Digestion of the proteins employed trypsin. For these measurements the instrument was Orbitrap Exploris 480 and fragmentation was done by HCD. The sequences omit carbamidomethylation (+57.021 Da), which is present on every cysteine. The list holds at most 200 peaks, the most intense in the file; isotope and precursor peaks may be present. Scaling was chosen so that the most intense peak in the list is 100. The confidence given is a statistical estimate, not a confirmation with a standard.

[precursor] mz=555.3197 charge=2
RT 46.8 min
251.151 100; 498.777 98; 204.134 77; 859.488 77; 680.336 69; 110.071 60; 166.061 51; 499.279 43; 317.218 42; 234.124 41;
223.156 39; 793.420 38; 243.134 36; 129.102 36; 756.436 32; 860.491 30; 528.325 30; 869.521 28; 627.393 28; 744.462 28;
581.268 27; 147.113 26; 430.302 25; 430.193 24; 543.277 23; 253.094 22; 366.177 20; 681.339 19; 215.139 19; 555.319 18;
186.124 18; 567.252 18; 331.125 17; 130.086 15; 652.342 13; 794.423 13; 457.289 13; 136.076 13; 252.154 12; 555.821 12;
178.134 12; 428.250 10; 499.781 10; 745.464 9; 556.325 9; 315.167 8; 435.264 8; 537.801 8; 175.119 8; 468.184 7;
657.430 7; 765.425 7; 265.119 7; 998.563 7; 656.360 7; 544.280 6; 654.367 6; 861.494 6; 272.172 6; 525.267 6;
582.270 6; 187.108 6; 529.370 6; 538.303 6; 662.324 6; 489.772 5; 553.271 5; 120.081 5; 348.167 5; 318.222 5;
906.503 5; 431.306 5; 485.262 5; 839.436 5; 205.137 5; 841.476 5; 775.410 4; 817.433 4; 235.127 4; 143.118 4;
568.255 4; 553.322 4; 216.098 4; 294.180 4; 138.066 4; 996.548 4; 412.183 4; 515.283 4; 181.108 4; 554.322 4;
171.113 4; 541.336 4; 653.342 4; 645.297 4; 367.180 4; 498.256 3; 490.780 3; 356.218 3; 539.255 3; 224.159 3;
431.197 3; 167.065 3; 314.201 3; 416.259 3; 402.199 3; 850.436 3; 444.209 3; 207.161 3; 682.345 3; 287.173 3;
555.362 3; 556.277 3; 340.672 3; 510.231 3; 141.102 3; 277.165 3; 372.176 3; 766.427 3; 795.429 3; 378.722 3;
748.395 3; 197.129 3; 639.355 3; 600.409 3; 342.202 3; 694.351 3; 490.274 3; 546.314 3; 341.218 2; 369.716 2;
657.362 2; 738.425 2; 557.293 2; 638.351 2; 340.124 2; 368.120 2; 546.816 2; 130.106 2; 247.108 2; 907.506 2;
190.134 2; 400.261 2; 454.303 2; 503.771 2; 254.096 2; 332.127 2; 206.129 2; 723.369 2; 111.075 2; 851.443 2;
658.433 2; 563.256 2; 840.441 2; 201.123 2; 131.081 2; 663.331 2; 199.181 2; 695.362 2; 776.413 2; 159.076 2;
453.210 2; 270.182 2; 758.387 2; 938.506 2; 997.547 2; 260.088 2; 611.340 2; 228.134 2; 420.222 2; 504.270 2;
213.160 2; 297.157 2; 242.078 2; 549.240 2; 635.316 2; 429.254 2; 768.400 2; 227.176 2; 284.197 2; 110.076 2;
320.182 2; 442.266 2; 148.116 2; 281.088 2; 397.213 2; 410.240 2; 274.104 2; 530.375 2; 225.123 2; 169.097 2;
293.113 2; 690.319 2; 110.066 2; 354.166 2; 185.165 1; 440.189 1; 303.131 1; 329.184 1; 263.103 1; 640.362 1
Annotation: 147.113 -> y1; 204.134 -> y2; 317.218 -> y3; 430.302 -> y4; 529.370 -> y5; 600.409 -> y6; 657.430 -> y7; 744.462 -> y8; 859.488 -> y9; 996.548 -> y10; 498.777 -> y10++; 251.151 -> b2; 366.177 -> b3; 453.210 -> b4; 510.231 -> b5; 581.268 -> b6; 680.336 -> b7; 340.672 -> b7++; 793.420 -> b8; 397.213 -> b8++; 906.503 -> b9; 129.102 -> y1-H2O; 130.086 -> y1-NH3; 186.124 -> y2-H2O; 187.108 -> y2-NH3; 841.476 -> y9-H2O; 489.772 -> y10-H2O++; 348.167 -> b3-H2O; 563.256 -> b6-H2O; 662.324 -> b7-H2O; 775.410 -> b8-H2O; 223.156 -> a2; 553.271 -> a6; 652.342 -> a7; 765.425 -> a8; 546.314 -> precursor-H2O++; 555.319 -> precursor++; 143.118 -> int(AV-CO); 171.113 -> int(AV); 185.165 -> int(VL-CO); 199.181 -> int(LL-CO); 213.160 -> int(VL); 216.098 -> int(SGA); 227.176 -> int(LL); 228.134 -> int(GAV); 242.078 -> int(DSG-H2O); 253.094 -> int(HD); 260.088 -> int(DSG); 284.197 -> int(AVL); 315.167 -> int(SGAV); 331.125 -> int(DSGA); 340.124 -> int(HDS); 341.218 -> int(GAVL); 110.071 -> Imm-H; 111.075 -> Imm-H iso1; 130.106 -> y1-H2O iso1; 148.116 -> y1 iso1; 205.137 -> y2 iso1; 224.159 -> a2 iso1; 252.154 -> b2 iso1; 254.096 -> int(HD) iso1; 318.222 -> y3 iso1; 332.127 -> int(DSGA) iso1; 367.180 -> b3 iso1; 431.306 -> y4 iso1; 490.274 -> y10-H2O++ iso1; 499.279 -> y10++ iso1; 499.781 -> y10++ iso2; 530.375 -> y5 iso1; 546.816 -> precursor-H2O++ iso1; 555.821 -> precursor++ iso1; 556.325 -> precursor++ iso2; 582.270 -> b6 iso1; 653.342 -> a7 iso1; 658.433 -> y7 iso1; 663.331 -> b7-H2O iso1; 681.339 -> b7 iso1; 682.345 -> b7 iso2; 745.464 -> y8 iso1; 766.427 -> a8 iso1; 776.413 -> b8-H2O iso1; 794.423 -> b8 iso1; 795.429 -> b8 iso2; 860.491 -> y9 iso1; 861.494 -> y9 iso2; 907.506 -> b9 iso1; 997.547 -> y10 iso1
Proposed peptide: LHDSGAVLLGK 99%
Molecular formula: C49H84N14O15
Monoisotopic mass: 1108.6241 Da
Error: +0.7 ppm
Cleavages seen: 10 of 10
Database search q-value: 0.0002
Observed mass: 1108.625 Da
Residues whose order the peaks leave open: none